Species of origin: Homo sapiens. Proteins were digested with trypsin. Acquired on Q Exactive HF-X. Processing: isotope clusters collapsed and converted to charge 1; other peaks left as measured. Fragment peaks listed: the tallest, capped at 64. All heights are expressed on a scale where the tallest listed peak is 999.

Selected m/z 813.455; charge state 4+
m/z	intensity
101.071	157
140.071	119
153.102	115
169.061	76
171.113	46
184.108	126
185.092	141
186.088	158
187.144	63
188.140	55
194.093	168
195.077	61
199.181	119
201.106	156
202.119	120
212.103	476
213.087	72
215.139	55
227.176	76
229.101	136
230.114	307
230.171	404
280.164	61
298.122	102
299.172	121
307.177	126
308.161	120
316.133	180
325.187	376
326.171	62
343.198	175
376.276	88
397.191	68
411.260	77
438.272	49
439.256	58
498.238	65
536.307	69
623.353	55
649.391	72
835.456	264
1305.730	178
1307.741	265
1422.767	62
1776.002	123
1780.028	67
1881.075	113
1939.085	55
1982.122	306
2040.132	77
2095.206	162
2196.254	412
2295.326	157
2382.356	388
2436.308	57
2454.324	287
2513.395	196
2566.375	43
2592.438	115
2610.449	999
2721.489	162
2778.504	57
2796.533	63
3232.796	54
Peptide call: QTIIGQPMSVTITTK[TMT6plex]DK[TMT6plex]DGELC[Carbamidomethyl]K[TMT6plex]
Est. probability: 99%
Share of listed intensity explained: 78%; Bond coverage: 17 of 22; Protein's organism: Homo sapiens; Precursor neutral mass: 3249.791 Da; Residues the ladder does not order: Q1-T2, I4-Q6, K17-D18, G19-E20
Identified fragments: 101.071 a1 | 171.113 int. IG | 186.088 int. GQ | 187.144 int. TI-CO | 199.181 int. II-CO | 201.106 int. PM-CO | 202.119 a2 | 212.103 b2-H2O | 213.087 b2-NH3 | 215.139 int. TI | 227.176 int. II | 229.101 int. PM | 230.114 b2 | 230.171 intact tag | 298.122 int. PMS-H2O | 299.172 int. IGQ | 316.133 int. PMS | 325.187 b3-H2O | 326.171 b3-NH3 | 343.198 b3 | 376.276 y1 | 438.272 b4-H2O | 439.256 b4-NH3 | 536.307 y2 | 623.353 b6-H2O | 649.391 y3 | 835.456 y5 | 1305.730 y17++ | 1307.741 y7 | 1422.767 y8 | 1780.028 y9 | 1881.075 y10 | 1982.122 y11 | 2095.206 y12 | 2196.254 y13 | 2295.326 y14 | 2382.356 y15 | 2513.395 y16 | 2592.438 y17-H2O | 2610.449 y17 | 2721.489 y18-NH3 | 2778.504 y19-NH3